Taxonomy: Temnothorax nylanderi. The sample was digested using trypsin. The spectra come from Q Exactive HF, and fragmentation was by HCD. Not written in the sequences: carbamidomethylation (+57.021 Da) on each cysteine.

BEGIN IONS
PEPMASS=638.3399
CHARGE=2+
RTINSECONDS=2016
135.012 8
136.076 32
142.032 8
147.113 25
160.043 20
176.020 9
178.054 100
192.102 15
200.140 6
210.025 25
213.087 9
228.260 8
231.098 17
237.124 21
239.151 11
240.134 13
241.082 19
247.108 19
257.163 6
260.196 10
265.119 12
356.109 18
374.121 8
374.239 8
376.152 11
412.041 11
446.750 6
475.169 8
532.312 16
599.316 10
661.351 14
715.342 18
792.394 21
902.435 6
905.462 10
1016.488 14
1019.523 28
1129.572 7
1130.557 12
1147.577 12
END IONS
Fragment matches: 147.113 = y1 +K, 260.196 = y2 +I, 374.239 = y3 +N, 532.312 = y5 +GT, 661.351 = y6 +E, 792.394 = y7 +M, 1019.523 = y9 +NL, 1147.577 = y10 +Q, 257.163 = b2 +KQ, 902.435 = b8, 1016.488 = b9 +N, 1129.572 = b10 +I, 1130.557 = y10-NH3, 239.151 = b2-H2O, 240.134 = b2-NH3
Interpretation: KQNLMEGTNIK (confidence 99%)
Elemental formula: C53H94N16O18S | Monoisotopic mass: 1274.6653 Da | Error: -0.0 ppm | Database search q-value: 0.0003 | Measured neutral mass: 1274.665 Da | Stretches of unproven order: N3-L4, G7-T8